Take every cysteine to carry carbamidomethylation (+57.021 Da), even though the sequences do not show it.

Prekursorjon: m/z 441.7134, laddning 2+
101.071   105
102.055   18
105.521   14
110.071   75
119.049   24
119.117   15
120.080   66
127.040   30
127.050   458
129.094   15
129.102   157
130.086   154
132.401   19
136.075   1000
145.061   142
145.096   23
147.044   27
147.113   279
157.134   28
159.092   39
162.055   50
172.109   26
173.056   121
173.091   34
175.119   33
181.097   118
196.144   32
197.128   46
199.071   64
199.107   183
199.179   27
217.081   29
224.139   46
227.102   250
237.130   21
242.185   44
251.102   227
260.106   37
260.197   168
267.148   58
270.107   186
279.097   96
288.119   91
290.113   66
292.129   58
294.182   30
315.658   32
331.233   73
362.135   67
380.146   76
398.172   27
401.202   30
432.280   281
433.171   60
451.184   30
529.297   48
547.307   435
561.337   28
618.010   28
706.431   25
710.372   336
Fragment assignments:
ion	m/z
y1+	147.113
y2+	260.197
y3+	331.233
y4+	432.280
y5+	547.307
y6+	710.372
b2+	173.056
y1-H2O+	129.102
y1-NH3+	130.086
y2-H2O+	242.185
y5-H2O+	529.297
a2+	145.061
internal TA-CO	145.096
internal TA	173.091
internal DT-H2O	199.071
internal DT	217.081
internal DY-CO	251.102
internal DTA-H2O	270.107
internal DY	279.097
internal DTA	288.119
internal YDT-H2O	362.135
internal YDT	380.146
internal DTAL	401.202
internal YDTA	451.184
immonium Y	136.075
Top candidate: GDYDTALK
P(correct): 99%
Modifications: none; Bonds covered: 6 of 7; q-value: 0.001; Residues whose order the peaks leave open: G1-D2

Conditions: Enzymatic digestion was performed using trypsin. Instrument of acquisition: Orbitrap Fusion Lumos.